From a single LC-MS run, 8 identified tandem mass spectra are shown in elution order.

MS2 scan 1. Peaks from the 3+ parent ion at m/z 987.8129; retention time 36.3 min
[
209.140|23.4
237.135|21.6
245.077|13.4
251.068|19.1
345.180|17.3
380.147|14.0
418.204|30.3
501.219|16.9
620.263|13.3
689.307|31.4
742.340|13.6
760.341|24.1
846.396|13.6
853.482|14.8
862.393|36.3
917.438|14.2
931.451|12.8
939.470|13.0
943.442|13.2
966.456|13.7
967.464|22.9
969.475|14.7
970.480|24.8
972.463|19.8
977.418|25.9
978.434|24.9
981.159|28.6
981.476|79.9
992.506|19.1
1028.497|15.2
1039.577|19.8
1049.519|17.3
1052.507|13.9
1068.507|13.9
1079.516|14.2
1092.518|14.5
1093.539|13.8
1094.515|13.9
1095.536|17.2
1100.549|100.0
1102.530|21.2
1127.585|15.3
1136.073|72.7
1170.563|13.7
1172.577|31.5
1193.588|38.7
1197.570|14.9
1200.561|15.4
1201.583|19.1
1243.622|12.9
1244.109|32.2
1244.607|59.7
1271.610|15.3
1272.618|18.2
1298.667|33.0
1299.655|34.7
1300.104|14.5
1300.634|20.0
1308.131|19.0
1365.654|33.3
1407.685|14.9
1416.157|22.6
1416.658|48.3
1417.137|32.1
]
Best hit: KTDQTDAPGIVSSLRGQIDDLESDNER picked at isotope +2
Conf.: 0.99
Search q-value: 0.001
Order taken from the database: P8-V11, L14-D19, L21-E22, S23-D24, N25-R27
Assigned peaks:
[
209.140|23.4 [unassigned]
237.135|21.6 [unassigned]
245.077|13.4 [unassigned]
251.068|19.1 [unassigned]
345.180|17.3 [b(3)]
380.147|14.0 [unassigned]
418.204|30.3 [y(3)]
501.219|16.9 [unassigned]
620.263|13.3 [y(5)]
689.307|31.4 [b(6)]
742.340|13.6 [b(7)-H2O]
760.341|24.1 [b(7)]
846.396|13.6 [unassigned]
853.482|14.8 [unassigned]
862.393|36.3 [y(7)]
917.438|14.2 [y(16)²⁺]
931.451|12.8 [unassigned]
939.470|13.0 [unassigned]
943.442|13.2 [unassigned]
966.456|13.7 [unassigned]
967.464|22.9 [unassigned]
969.475|14.7 [unassigned]
970.480|24.8 [unassigned]
972.463|19.8 [unassigned]
977.418|25.9 [y(8)]
978.434|24.9 [unassigned]
981.159|28.6 [precursor-H2O³⁺]
981.476|79.9 [precursor-NH3³⁺]
992.506|19.1 [unassigned]
1028.497|15.2 [unassigned]
1039.577|19.8 [unassigned]
1049.519|17.3 [b(20)²⁺]
1052.507|13.9 [unassigned]
1068.507|13.9 [unassigned]
1079.516|14.2 [unassigned]
1092.518|14.5 [unassigned]
1093.539|13.8 [unassigned]
1094.515|13.9 [unassigned]
1095.536|17.2 [unassigned]
1100.549|100.0 [y(20)²⁺]
1102.530|21.2 [unassigned]
1127.585|15.3 [unassigned]
1136.073|72.7 [y(21)²⁺]
1170.563|13.7 [unassigned]
1172.577|31.5 [unassigned]
1193.588|38.7 [y(22)²⁺]
1197.570|14.9 [unassigned]
1200.561|15.4 [unassigned]
1201.583|19.1 [unassigned]
1243.622|12.9 [unassigned]
1244.109|32.2 [y(23)²⁺]
1244.607|59.7 [y(23)²⁺ 13C]
1271.610|15.3 [b(24)²⁺]
1272.618|18.2 [unassigned]
1298.667|33.0 [unassigned]
1299.655|34.7 [unassigned]
1300.104|14.5 [unassigned]
1300.634|20.0 [b(13)]
1308.131|19.0 [y(24)²⁺]
1365.654|33.3 [y(25)²⁺]
1407.685|14.9 [unassigned]
1416.157|22.6 [y(26)²⁺]
1416.658|48.3 [y(26)²⁺ 13C]
1417.137|32.1 [unassigned]
]

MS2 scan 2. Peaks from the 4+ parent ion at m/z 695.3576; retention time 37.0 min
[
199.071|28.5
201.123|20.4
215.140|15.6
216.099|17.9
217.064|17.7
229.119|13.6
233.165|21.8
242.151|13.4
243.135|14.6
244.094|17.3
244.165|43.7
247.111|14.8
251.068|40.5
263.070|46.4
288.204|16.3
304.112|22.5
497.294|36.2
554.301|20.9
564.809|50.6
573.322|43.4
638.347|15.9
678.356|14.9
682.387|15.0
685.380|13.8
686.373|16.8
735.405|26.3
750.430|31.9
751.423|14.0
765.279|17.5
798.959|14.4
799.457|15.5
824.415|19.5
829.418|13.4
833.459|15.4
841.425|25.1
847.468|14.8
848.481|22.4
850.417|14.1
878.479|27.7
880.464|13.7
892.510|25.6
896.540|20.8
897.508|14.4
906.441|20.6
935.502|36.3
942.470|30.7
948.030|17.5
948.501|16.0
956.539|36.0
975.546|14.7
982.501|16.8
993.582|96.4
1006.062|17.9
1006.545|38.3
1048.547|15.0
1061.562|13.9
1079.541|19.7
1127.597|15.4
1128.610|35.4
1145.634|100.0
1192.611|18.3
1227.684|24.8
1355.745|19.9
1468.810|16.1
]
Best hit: M(+15.99)DSTANEVESVKIQSFPTLKYFPK picked at isotope +3
Conf.: 0.99
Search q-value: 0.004
Order taken from the database: M1-D2, S3-A5, N6-E7, E9-S10, S15-F16, T18-L19, Y21-F22, P23-K24
Assigned peaks:
[
199.071|28.5 [b(2)-CH4SO]
201.123|20.4 [unassigned]
215.140|15.6 [unassigned]
216.099|17.9 [unassigned]
217.064|17.7 [unassigned]
229.119|13.6 [unassigned]
233.165|21.8 [unassigned]
242.151|13.4 [unassigned]
243.135|14.6 [unassigned]
244.094|17.3 [unassigned]
244.165|43.7 [y(2)]
247.111|14.8 [unassigned]
251.068|40.5 [unassigned]
263.070|46.4 [b(2)]
288.204|16.3 [unassigned]
304.112|22.5 [int. DST]
497.294|36.2 [y(8)²⁺]
554.301|20.9 [y(4)]
564.809|50.6 [unassigned]
573.322|43.4 [unassigned]
638.347|15.9 [unassigned]
678.356|14.9 [unassigned]
682.387|15.0 [y(5)]
685.380|13.8 [unassigned]
686.373|16.8 [unassigned]
735.405|26.3 [unassigned]
750.430|31.9 [unassigned]
751.423|14.0 [unassigned]
765.279|17.5 [b(7)]
798.959|14.4 [y(13)²⁺]
799.457|15.5 [y(13)²⁺ 13C]
824.415|19.5 [unassigned]
829.418|13.4 [unassigned]
833.459|15.4 [unassigned]
841.425|25.1 [unassigned]
847.468|14.8 [unassigned]
848.481|22.4 [y(14)²⁺]
850.417|14.1 [unassigned]
878.479|27.7 [unassigned]
880.464|13.7 [unassigned]
892.510|25.6 [unassigned]
896.540|20.8 [y(7)]
897.508|14.4 [unassigned]
906.441|20.6 [unassigned]
935.502|36.3 [unassigned]
942.470|30.7 [unassigned]
948.030|17.5 [y(16)-NH3²⁺]
948.501|16.0 [unassigned]
956.539|36.0 [y(16)²⁺]
975.546|14.7 [unassigned]
982.501|16.8 [unassigned]
993.582|96.4 [y(8)]
1006.062|17.9 [y(17)²⁺]
1006.545|38.3 [unassigned]
1048.547|15.0 [unassigned]
1061.562|13.9 [y(18)-H2O²⁺]
1079.541|19.7 [unassigned]
1127.597|15.4 [y(19)²⁺]
1128.610|35.4 [unassigned]
1145.634|100.0 [unassigned]
1192.611|18.3 [unassigned]
1227.684|24.8 [y(10)]
1355.745|19.9 [y(11)]
1468.810|16.1 [y(12)]
]

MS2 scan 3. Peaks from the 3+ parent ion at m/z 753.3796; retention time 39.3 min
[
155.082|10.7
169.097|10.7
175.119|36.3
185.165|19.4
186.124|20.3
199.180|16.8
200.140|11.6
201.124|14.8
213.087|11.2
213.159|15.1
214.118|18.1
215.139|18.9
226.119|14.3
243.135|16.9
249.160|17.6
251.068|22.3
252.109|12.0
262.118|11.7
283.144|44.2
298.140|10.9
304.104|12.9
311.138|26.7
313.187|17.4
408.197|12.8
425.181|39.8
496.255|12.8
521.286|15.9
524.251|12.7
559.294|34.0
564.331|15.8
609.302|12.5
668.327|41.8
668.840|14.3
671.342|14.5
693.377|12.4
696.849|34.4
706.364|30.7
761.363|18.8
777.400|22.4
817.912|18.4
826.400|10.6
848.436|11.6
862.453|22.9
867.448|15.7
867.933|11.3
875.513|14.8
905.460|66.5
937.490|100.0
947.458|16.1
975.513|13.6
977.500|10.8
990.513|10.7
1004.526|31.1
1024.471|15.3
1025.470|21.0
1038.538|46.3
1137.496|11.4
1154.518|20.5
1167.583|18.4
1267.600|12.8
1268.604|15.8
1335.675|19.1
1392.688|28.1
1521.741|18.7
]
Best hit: YFNVVIEGPAETPFEGGKFR picked at isotope +1
Conf.: 0.99
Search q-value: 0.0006
Order taken from the database: Y1-F2, P9-A10, P13-F14, G16-F19
Assigned peaks:
[
155.082|10.7 [int. GP]
169.097|10.7 [int. PA]
175.119|36.3 [y(1)]
185.165|19.4 [int. VI-CO]
186.124|20.3 [int. GK]
199.180|16.8 [unassigned]
200.140|11.6 [unassigned]
201.124|14.8 [unassigned]
213.087|11.2 [unassigned]
213.159|15.1 [int. VI]
214.118|18.1 [int. NV]
215.139|18.9 [int. IE-CO]
226.119|14.3 [int. GPA]
243.135|16.9 [int. IE]
249.160|17.6 [unassigned]
251.068|22.3 [unassigned]
252.109|12.0 [unassigned]
262.118|11.7 [int. FN]
283.144|44.2 [a(2)]
298.140|10.9 [int. PAE]
304.104|12.9 [unassigned]
311.138|26.7 [b(2)]
313.187|17.4 [int. NVV]
408.197|12.8 [unassigned]
425.181|39.8 [b(3)]
496.255|12.8 [a(4)]
521.286|15.9 [unassigned]
524.251|12.7 [b(4)]
559.294|34.0 [unassigned]
564.331|15.8 [y(5)]
609.302|12.5 [unassigned]
668.327|41.8 [y(12)²⁺]
668.840|14.3 [unassigned]
671.342|14.5 [unassigned]
693.377|12.4 [y(6)]
696.849|34.4 [y(13)²⁺]
706.364|30.7 [unassigned]
761.363|18.8 [y(14)²⁺]
777.400|22.4 [unassigned]
817.912|18.4 [y(15)²⁺]
826.400|10.6 [unassigned]
848.436|11.6 [unassigned]
862.453|22.9 [unassigned]
867.448|15.7 [y(16)²⁺]
867.933|11.3 [unassigned]
875.513|14.8 [unassigned]
905.460|66.5 [unassigned]
937.490|100.0 [y(8)]
947.458|16.1 [unassigned]
975.513|13.6 [unassigned]
977.500|10.8 [unassigned]
990.513|10.7 [unassigned]
1004.526|31.1 [unassigned]
1024.471|15.3 [unassigned]
1025.470|21.0 [unassigned]
1038.538|46.3 [y(9)]
1137.496|11.4 [unassigned]
1154.518|20.5 [unassigned]
1167.583|18.4 [y(10)]
1267.600|12.8 [unassigned]
1268.604|15.8 [unassigned]
1335.675|19.1 [y(12)]
1392.688|28.1 [y(13)]
1521.741|18.7 [y(14)]
]

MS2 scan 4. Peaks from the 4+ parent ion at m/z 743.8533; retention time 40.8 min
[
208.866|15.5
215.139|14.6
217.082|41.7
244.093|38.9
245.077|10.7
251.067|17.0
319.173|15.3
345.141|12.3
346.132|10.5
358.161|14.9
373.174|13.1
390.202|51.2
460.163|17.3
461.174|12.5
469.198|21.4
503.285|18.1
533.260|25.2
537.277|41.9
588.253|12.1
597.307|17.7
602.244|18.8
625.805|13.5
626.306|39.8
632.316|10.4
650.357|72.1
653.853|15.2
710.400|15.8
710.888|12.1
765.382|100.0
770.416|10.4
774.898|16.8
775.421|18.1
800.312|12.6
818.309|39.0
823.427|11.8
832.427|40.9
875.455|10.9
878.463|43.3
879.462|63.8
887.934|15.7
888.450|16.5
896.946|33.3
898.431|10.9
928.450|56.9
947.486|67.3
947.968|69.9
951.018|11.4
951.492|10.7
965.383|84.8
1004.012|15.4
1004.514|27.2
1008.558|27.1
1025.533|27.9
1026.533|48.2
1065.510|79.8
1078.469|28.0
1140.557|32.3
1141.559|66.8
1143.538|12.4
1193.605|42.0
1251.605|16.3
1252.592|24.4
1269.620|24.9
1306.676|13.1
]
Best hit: AGDDDKDTFLTEDELIKHYDIFAGSR picked at isotope +1
Conf.: 0.99
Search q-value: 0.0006
Order taken from the database: A1-D3, D4-K6, D7-T8, G24-R26
Assigned peaks:
[
208.866|15.5 [unassigned]
215.139|14.6 [int. LT]
217.082|41.7 [int. DT]
244.093|38.9 [b(3)]
245.077|10.7 [int. ED]
251.067|17.0 [unassigned]
319.173|15.3 [y(3)]
345.141|12.3 [unassigned]
346.132|10.5 [unassigned]
358.161|14.9 [int. DEL]
373.174|13.1 [unassigned]
390.202|51.2 [y(4)]
460.163|17.3 [unassigned]
461.174|12.5 [unassigned]
469.198|21.4 [unassigned]
503.285|18.1 [unassigned]
533.260|25.2 [y(9)²⁺]
537.277|41.9 [y(5)]
588.253|12.1 [unassigned]
597.307|17.7 [y(10)²⁺]
602.244|18.8 [b(6)]
625.805|13.5 [unassigned]
626.306|39.8 [unassigned]
632.316|10.4 [unassigned]
650.357|72.1 [y(6)]
653.853|15.2 [y(11)²⁺]
710.400|15.8 [y(12)²⁺]
710.888|12.1 [unassigned]
765.382|100.0 [y(7)]
770.416|10.4 [unassigned]
774.898|16.8 [y(13)²⁺]
775.421|18.1 [unassigned]
800.312|12.6 [b(8)-H2O]
818.309|39.0 [b(8)]
823.427|11.8 [y(14)-H2O²⁺]
832.427|40.9 [y(14)²⁺]
875.455|10.9 [unassigned]
878.463|43.3 [unassigned]
879.462|63.8 [unassigned]
887.934|15.7 [y(15)-H2O²⁺]
888.450|16.5 [y(15)-NH3²⁺]
896.946|33.3 [y(15)²⁺]
898.431|10.9 [unassigned]
928.450|56.9 [y(8)]
947.486|67.3 [y(16)²⁺]
947.968|69.9 [unassigned]
951.018|11.4 [unassigned]
951.492|10.7 [unassigned]
965.383|84.8 [b(9)]
1004.012|15.4 [y(17)²⁺]
1004.514|27.2 [y(17)²⁺ 13C]
1008.558|27.1 [unassigned]
1025.533|27.9 [unassigned]
1026.533|48.2 [unassigned]
1065.510|79.8 [y(9)]
1078.469|28.0 [b(10)]
1140.557|32.3 [unassigned]
1141.559|66.8 [unassigned]
1143.538|12.4 [unassigned]
1193.605|42.0 [y(10)]
1251.605|16.3 [unassigned]
1252.592|24.4 [unassigned]
1269.620|24.9 [unassigned]
1306.676|13.1 [y(11)]
]

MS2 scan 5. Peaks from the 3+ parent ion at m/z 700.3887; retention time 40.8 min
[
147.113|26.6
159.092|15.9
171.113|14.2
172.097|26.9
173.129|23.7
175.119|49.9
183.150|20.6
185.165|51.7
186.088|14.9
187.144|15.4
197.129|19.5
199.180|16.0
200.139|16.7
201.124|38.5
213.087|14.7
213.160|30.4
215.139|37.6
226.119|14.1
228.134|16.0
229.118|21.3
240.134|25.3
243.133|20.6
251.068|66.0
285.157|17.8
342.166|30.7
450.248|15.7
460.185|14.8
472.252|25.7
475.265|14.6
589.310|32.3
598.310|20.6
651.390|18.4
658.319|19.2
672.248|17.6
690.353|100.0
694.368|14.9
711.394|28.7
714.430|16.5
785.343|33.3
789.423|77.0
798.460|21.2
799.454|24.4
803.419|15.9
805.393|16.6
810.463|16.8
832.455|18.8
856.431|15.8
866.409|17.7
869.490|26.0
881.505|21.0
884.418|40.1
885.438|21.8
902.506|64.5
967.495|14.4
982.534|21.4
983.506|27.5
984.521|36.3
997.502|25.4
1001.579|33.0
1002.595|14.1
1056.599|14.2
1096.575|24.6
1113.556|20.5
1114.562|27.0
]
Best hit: LVPM(+15.99)TNPDLVVLVTNSNVR picked at isotope +2
Conf.: 0.90
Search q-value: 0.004
Order taken from the database: L1-V2, P3-D8, S16-V18
Assigned peaks:
[
147.113|26.6 [unassigned]
159.092|15.9 [unassigned]
171.113|14.2 [unassigned]
172.097|26.9 [unassigned]
173.129|23.7 [unassigned]
175.119|49.9 [y(1)]
183.150|20.6 [unassigned]
185.165|51.7 [a(2)]
186.088|14.9 [unassigned]
187.144|15.4 [unassigned]
197.129|19.5 [unassigned]
199.180|16.0 [unassigned]
200.139|16.7 [unassigned]
201.124|38.5 [unassigned]
213.087|14.7 [unassigned]
213.160|30.4 [b(2)]
215.139|37.6 [unassigned]
226.119|14.1 [unassigned]
228.134|16.0 [unassigned]
229.118|21.3 [unassigned]
240.134|25.3 [unassigned]
243.133|20.6 [unassigned]
251.068|66.0 [unassigned]
285.157|17.8 [unassigned]
342.166|30.7 [unassigned]
450.248|15.7 [unassigned]
460.185|14.8 [int. PM(+15.99)TN]
472.252|25.7 [unassigned]
475.265|14.6 [y(4)]
589.310|32.3 [y(5)]
598.310|20.6 [unassigned]
651.390|18.4 [unassigned]
658.319|19.2 [unassigned]
672.248|17.6 [unassigned]
690.353|100.0 [y(6)]
694.368|14.9 [unassigned]
711.394|28.7 [unassigned]
714.430|16.5 [unassigned]
785.343|33.3 [unassigned]
789.423|77.0 [y(7)]
798.460|21.2 [unassigned]
799.454|24.4 [unassigned]
803.419|15.9 [unassigned]
805.393|16.6 [unassigned]
810.463|16.8 [unassigned]
832.455|18.8 [unassigned]
856.431|15.8 [a(8)]
866.409|17.7 [b(8)-H2O]
869.490|26.0 [unassigned]
881.505|21.0 [unassigned]
884.418|40.1 [b(8)]
885.438|21.8 [unassigned]
902.506|64.5 [y(8)]
967.495|14.4 [unassigned]
982.534|21.4 [unassigned]
983.506|27.5 [unassigned]
984.521|36.3 [unassigned]
997.502|25.4 [b(9)]
1001.579|33.0 [y(9)]
1002.595|14.1 [unassigned]
1056.599|14.2 [unassigned]
1096.575|24.6 [b(10)]
1113.556|20.5 [unassigned]
1114.562|27.0 [unassigned]
]

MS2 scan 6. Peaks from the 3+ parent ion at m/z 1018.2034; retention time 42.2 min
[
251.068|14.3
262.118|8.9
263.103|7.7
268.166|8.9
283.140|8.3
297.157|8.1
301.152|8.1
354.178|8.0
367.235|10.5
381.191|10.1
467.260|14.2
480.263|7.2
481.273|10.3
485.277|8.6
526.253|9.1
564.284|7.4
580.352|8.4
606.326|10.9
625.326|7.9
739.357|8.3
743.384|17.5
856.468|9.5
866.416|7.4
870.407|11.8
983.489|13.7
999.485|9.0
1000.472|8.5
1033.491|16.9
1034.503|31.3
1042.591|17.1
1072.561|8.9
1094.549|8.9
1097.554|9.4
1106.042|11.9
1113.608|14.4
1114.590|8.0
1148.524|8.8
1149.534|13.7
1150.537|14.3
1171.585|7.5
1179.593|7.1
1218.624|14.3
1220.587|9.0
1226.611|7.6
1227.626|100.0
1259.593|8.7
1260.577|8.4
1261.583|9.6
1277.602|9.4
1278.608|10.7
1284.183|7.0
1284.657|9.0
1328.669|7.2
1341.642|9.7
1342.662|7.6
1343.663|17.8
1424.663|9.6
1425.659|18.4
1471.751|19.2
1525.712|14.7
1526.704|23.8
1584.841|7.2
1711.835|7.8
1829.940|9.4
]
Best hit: LAVNSIPGIEEVNMIKDDGTVIHFTNPK picked at isotope +1
Conf.: 0.90
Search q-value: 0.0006
Order taken from the database: L1-S5, P7-V12, N13-M14, G19-V21, F24-K28
Assigned peaks:
[
251.068|14.3 [unassigned]
262.118|8.9 [unassigned]
263.103|7.7 [unassigned]
268.166|8.9 [int. IPG]
283.140|8.3 [int. VNS-H2O]
297.157|8.1 [unassigned]
301.152|8.1 [int. VNS]
354.178|8.0 [unassigned]
367.235|10.5 [unassigned]
381.191|10.1 [unassigned]
467.260|14.2 [b(5)-H2O]
480.263|7.2 [unassigned]
481.273|10.3 [unassigned]
485.277|8.6 [b(5)]
526.253|9.1 [int. PGIEE]
564.284|7.4 [unassigned]
580.352|8.4 [b(6)-H2O]
606.326|10.9 [y(5)]
625.326|7.9 [unassigned]
739.357|8.3 [unassigned]
743.384|17.5 [y(6)]
856.468|9.5 [y(7)]
866.416|7.4 [unassigned]
870.407|11.8 [unassigned]
983.489|13.7 [unassigned]
999.485|9.0 [unassigned]
1000.472|8.5 [unassigned]
1033.491|16.9 [unassigned]
1034.503|31.3 [unassigned]
1042.591|17.1 [unassigned]
1072.561|8.9 [unassigned]
1094.549|8.9 [unassigned]
1097.554|9.4 [unassigned]
1106.042|11.9 [unassigned]
1113.608|14.4 [y(10)]
1114.590|8.0 [unassigned]
1148.524|8.8 [unassigned]
1149.534|13.7 [unassigned]
1150.537|14.3 [unassigned]
1171.585|7.5 [unassigned]
1179.593|7.1 [unassigned]
1218.624|14.3 [y(22)-H2O²⁺]
1220.587|9.0 [unassigned]
1226.611|7.6 [unassigned]
1227.626|100.0 [y(22)²⁺]
1259.593|8.7 [unassigned]
1260.577|8.4 [unassigned]
1261.583|9.6 [unassigned]
1277.602|9.4 [unassigned]
1278.608|10.7 [unassigned]
1284.183|7.0 [y(23)²⁺]
1284.657|9.0 [unassigned]
1328.669|7.2 [unassigned]
1341.642|9.7 [unassigned]
1342.662|7.6 [unassigned]
1343.663|17.8 [y(12)]
1424.663|9.6 [unassigned]
1425.659|18.4 [unassigned]
1471.751|19.2 [y(13)]
1525.712|14.7 [unassigned]
1526.704|23.8 [unassigned]
1584.841|7.2 [y(14)]
1711.835|7.8 [unassigned]
1829.940|9.4 [y(16)]
]

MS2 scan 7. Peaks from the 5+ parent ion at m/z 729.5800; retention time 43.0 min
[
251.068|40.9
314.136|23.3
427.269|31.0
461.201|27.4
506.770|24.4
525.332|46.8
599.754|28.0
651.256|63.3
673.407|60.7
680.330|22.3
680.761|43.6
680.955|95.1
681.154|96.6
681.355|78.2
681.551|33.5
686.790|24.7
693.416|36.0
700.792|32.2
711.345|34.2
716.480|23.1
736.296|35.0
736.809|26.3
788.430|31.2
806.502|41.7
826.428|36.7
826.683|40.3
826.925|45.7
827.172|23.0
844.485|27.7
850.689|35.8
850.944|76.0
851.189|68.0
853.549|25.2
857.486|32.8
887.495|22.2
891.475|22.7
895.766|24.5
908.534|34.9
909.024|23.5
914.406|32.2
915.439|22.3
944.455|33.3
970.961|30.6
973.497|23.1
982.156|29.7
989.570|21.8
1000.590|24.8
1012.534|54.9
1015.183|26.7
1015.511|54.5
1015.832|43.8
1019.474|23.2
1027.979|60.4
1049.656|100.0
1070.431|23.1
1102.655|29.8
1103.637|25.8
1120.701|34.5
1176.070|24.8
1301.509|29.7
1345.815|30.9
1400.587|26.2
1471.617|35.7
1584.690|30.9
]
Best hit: EIPSEFLHEDDQCVAIKDINPQAPVHFLVIPK picked at isotope +2
Conf.: 0.85
Other contenders: something else, probability 0.15
Assigned peaks:
[
251.068|40.9 [unassigned]
314.136|23.3 [unassigned]
427.269|31.0 [y(7)²⁺]
461.201|27.4 [unassigned]
506.770|24.4 [unassigned]
525.332|46.8 [y(9)²⁺]
599.754|28.0 [unassigned]
651.256|63.3 [unassigned]
673.407|60.7 [y(12)²⁺]
680.330|22.3 [unassigned]
680.761|43.6 [y(30)⁵⁺]
680.955|95.1 [y(30)⁵⁺ 13C]
681.154|96.6 [y(30)⁵⁺ 13C2]
681.355|78.2 [y(30)⁵⁺ 13C3]
681.551|33.5 [unassigned]
686.790|24.7 [unassigned]
693.416|36.0 [unassigned]
700.792|32.2 [unassigned]
711.345|34.2 [unassigned]
716.480|23.1 [y(6)]
736.296|35.0 [unassigned]
736.809|26.3 [unassigned]
788.430|31.2 [unassigned]
806.502|41.7 [unassigned]
826.428|36.7 [unassigned]
826.683|40.3 [unassigned]
826.925|45.7 [unassigned]
827.172|23.0 [unassigned]
844.485|27.7 [y(15)²⁺]
850.689|35.8 [unassigned]
850.944|76.0 [unassigned]
851.189|68.0 [unassigned]
853.549|25.2 [y(7)]
857.486|32.8 [unassigned]
887.495|22.2 [unassigned]
891.475|22.7 [unassigned]
895.766|24.5 [unassigned]
908.534|34.9 [y(16)²⁺]
909.024|23.5 [unassigned]
914.406|32.2 [unassigned]
915.439|22.3 [unassigned]
944.455|33.3 [unassigned]
970.961|30.6 [unassigned]
973.497|23.1 [unassigned]
982.156|29.7 [unassigned]
989.570|21.8 [unassigned]
1000.590|24.8 [y(18)²⁺]
1012.534|54.9 [unassigned]
1015.183|26.7 [unassigned]
1015.511|54.5 [unassigned]
1015.832|43.8 [unassigned]
1019.474|23.2 [unassigned]
1027.979|60.4 [unassigned]
1049.656|100.0 [y(9)]
1070.431|23.1 [unassigned]
1102.655|29.8 [unassigned]
1103.637|25.8 [unassigned]
1120.701|34.5 [y(10)]
1176.070|24.8 [unassigned]
1301.509|29.7 [unassigned]
1345.815|30.9 [y(12)]
1400.587|26.2 [unassigned]
1471.617|35.7 [unassigned]
1584.690|30.9 [unassigned]
]

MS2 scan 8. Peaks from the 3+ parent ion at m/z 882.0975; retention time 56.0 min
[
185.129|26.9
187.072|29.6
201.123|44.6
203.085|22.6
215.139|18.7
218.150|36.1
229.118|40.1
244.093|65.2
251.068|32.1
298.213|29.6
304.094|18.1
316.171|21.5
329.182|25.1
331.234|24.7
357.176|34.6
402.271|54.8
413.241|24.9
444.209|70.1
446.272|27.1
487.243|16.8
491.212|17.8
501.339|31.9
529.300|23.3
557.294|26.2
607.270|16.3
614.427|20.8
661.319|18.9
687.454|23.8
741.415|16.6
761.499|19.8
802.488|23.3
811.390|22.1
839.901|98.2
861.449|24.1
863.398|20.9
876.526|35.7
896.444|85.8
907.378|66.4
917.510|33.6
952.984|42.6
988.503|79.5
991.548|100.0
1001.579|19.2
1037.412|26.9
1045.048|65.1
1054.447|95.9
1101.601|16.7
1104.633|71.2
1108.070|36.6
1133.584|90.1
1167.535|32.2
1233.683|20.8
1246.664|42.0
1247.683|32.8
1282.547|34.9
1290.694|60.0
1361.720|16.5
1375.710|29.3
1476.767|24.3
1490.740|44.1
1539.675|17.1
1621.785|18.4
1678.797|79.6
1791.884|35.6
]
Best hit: KFDTDENGFIDAGELDDFLVALAK picked at isotope +1
Conf.: 0.99
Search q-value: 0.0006
Order taken from the database: K1-D5, E6-G8, A23-K24
Assigned peaks:
[
185.129|26.9 [unassigned]
187.072|29.6 [unassigned]
201.123|44.6 [y(2)-NH3]
203.085|22.6 [unassigned]
215.139|18.7 [unassigned]
218.150|36.1 [y(2)]
229.118|40.1 [unassigned]
244.093|65.2 [int. DAG]
251.068|32.1 [unassigned]
298.213|29.6 [unassigned]
304.094|18.1 [unassigned]
316.171|21.5 [unassigned]
329.182|25.1 [unassigned]
331.234|24.7 [y(3)]
357.176|34.6 [int. IDAG]
402.271|54.8 [y(4)]
413.241|24.9 [unassigned]
444.209|70.1 [unassigned]
446.272|27.1 [unassigned]
487.243|16.8 [unassigned]
491.212|17.8 [int. LDDF]
501.339|31.9 [y(5)]
529.300|23.3 [unassigned]
557.294|26.2 [unassigned]
607.270|16.3 [b(5)]
614.427|20.8 [y(6)]
661.319|18.9 [unassigned]
687.454|23.8 [unassigned]
741.415|16.6 [unassigned]
761.499|19.8 [y(7)]
802.488|23.3 [unassigned]
811.390|22.1 [unassigned]
839.901|98.2 [unassigned]
861.449|24.1 [unassigned]
863.398|20.9 [unassigned]
876.526|35.7 [y(8)]
896.444|85.8 [unassigned]
907.378|66.4 [b(8)]
917.510|33.6 [unassigned]
952.984|42.6 [unassigned]
988.503|79.5 [unassigned]
991.548|100.0 [y(9)]
1001.579|19.2 [unassigned]
1037.412|26.9 [b(9)-NH3]
1045.048|65.1 [unassigned]
1054.447|95.9 [b(9)]
1101.601|16.7 [unassigned]
1104.633|71.2 [y(10)]
1108.070|36.6 [unassigned]
1133.584|90.1 [unassigned]
1167.535|32.2 [b(10)]
1233.683|20.8 [y(11)]
1246.664|42.0 [unassigned]
1247.683|32.8 [unassigned]
1282.547|34.9 [b(11)]
1290.694|60.0 [y(12)]
1361.720|16.5 [y(13)]
1375.710|29.3 [unassigned]
1476.767|24.3 [y(14)]
1490.740|44.1 [unassigned]
1539.675|17.1 [b(14)]
1621.785|18.4 [unassigned]
1678.797|79.6 [unassigned]
1791.884|35.6 [unassigned]
]

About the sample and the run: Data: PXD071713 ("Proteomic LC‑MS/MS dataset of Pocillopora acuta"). The biological source of the sample is Pocillopora acuta. Recorded for this sample: material: whole larvae (pool of 10); time: planula larva. Proteolysis: trypsin. The measurements used Q Exactive HF as the mass spectrometer and HCD for fragmentation.